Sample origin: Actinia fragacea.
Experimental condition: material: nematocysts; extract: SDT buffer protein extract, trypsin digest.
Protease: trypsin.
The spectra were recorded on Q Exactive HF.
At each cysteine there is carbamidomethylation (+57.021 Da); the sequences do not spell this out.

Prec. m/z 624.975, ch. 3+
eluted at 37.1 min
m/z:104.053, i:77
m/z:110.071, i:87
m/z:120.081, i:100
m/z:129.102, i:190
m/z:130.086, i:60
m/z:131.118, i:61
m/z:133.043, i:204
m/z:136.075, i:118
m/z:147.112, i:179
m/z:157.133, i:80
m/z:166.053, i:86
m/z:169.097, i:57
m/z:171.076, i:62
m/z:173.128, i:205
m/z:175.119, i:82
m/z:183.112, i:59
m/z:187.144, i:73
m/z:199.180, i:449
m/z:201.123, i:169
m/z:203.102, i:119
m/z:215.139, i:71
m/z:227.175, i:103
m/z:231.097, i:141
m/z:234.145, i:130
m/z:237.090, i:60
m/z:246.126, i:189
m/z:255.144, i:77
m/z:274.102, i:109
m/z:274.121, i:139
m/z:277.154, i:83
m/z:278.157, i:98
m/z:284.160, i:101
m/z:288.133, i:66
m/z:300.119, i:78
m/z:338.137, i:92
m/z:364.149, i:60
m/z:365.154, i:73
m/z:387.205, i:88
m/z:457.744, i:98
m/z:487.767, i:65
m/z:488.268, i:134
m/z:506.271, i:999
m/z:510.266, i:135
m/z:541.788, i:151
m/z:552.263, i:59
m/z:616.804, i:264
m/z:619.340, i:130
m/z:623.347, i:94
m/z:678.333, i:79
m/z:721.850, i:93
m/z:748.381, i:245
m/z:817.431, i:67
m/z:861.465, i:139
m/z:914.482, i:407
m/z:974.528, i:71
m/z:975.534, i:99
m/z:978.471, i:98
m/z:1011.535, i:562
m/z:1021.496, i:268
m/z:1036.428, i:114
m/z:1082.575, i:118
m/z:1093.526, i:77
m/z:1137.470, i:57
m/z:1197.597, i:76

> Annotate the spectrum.
175.12 (y1 +R) | 510.27 (y4 +FST) | 623.35 (y5 +I) | 817.43 (y7 +GH) | 914.48 (y8 +P) | 457.74 (y8^2) | 1011.54 (y9 +P) | 506.27 (y9^2) | 1082.58 (y10 +A) | 541.79 (y10^2) | 1197.60 (y11 +D) | 678.33 (y13^2 +SA) | 721.85 (y14^2 +S) | 201.12 (b2 +LS) | 183.11 (b2-H2O) | 284.16 (b3-H2O) | 173.13 (a2) | 169.10 (internal-AP) | 203.10 (internal-TE-CO) | 231.10 (internal-TE) | 274.10 (internal-SAD) | 110.07 (Imm-H) | 120.08 (Imm-F)

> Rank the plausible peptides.
LSTESSADAPPGHIFSTR (confident, 99%)

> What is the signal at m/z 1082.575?
The ion at m/z 1082.575 is y10, corresponding to the last 10 residues (APPGHIFSTR), charge 1+.

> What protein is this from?
Protein mono-ADP-ribosyltransferase PARP12-like (LOC116300153, A0A6P8I9U6, Actinia tenebrosa), residues 376 to 393.

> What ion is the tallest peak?
It is y9^2 at m/z 506.271: the last 9 residues (PPGHIFSTR), charge 2+.